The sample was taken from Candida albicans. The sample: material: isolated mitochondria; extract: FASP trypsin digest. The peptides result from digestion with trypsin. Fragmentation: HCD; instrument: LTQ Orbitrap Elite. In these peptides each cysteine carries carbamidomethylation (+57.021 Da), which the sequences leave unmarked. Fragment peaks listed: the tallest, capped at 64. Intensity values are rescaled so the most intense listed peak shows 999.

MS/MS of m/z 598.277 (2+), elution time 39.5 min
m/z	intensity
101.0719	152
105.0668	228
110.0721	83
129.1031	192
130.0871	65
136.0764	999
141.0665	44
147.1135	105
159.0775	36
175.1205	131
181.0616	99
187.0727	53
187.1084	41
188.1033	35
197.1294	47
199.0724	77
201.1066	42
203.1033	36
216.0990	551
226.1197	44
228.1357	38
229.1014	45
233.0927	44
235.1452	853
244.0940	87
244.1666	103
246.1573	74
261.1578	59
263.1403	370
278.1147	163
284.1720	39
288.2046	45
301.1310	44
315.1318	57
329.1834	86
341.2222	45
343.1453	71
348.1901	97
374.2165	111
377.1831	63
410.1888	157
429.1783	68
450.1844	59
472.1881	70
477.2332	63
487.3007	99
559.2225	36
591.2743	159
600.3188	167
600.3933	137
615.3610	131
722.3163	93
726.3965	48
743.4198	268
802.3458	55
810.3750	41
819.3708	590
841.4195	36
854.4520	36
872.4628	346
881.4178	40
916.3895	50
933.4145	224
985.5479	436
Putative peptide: VYNPMNESNK (99%)
Modifications: none; Elemental formula: C50H78N14O18S; Calculated monoisotopic mass: 1194.5339 Da; Intensity explained: 59%; Bond coverage: 8 of 9; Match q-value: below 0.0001; Organism: Candida albicans; Order taken from the database: V1-Y2
Fragment matches: 147.1135 y1; 261.1578 y2; 348.1901 y3; 477.2332 y4; 591.2743 y5; 722.3163 y6; 819.3708 y7; 410.1888 y7++; 933.4145 y8; 263.1403 b2; 377.1831 b3; 129.1031 y1-H2O; 130.0871 y1-NH3; 802.3458 y7-NH3; 916.3895 y8-NH3; 235.1452 a2; 201.1066 internal-PM-CO; 216.0990 internal-NE-CO; 229.1014 internal-PM; 244.0940 internal-NE; 278.1147 internal-YN; 343.1453 internal-NPM; 472.1881 internal-PMNE; 559.2225 internal-PMNES; 136.0764 immonium Y